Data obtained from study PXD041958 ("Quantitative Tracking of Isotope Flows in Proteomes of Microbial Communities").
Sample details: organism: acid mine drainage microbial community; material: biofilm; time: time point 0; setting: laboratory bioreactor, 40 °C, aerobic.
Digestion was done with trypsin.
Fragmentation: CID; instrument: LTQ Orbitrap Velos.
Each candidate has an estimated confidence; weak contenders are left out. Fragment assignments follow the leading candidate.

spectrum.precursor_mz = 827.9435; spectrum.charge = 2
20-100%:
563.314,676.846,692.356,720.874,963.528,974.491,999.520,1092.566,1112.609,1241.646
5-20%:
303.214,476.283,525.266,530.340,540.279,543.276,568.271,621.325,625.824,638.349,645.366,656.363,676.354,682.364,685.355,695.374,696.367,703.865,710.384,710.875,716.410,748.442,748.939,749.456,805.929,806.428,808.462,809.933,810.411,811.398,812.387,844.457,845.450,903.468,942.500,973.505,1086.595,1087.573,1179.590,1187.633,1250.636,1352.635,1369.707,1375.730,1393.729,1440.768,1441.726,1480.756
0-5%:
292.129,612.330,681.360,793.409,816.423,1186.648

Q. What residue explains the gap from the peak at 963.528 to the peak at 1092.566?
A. The separation is 129.038, consistent with glutamate (E) at residue mass 129.043.

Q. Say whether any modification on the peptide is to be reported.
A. No modification to report.

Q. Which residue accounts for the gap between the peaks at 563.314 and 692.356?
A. The difference is 129.042, which corresponds to glutamate (E), residue mass 129.043.

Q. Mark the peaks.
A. y4 476.28 | y5 +S 563.31 | y6 +E 692.36 | y8 +LH 942.50 | y9 +G 999.52 | y10 +L 1112.61 | y11 +E 1241.65 | y11++ 621.33 | y12 +Q 1369.71 | y12++ 685.36 | y13++ +A 720.87 | b5 543.28 | b6 +L 656.36 | b9 +GLH 963.53 | b10 +E 1092.57 | b11 +S 1179.59 | b13 +TI 1393.73 | b14 +S 1480.76 | y7-H2O 811.40 | y7-NH3 812.39 | y12-H2O++ 676.35 | y12-NH3++ 676.85 | b5-H2O 525.27 | b6-H2O 638.35 | b7-H2O 695.37 | b8-H2O 808.46 | b13-H2O 1375.73

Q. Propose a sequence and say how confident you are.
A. TIAQELGLHESTISR (99%)

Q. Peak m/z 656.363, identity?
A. The peak at m/z 656.363 belongs to b6, i.e. the first 6 residues (TIAQEL), charge 1+.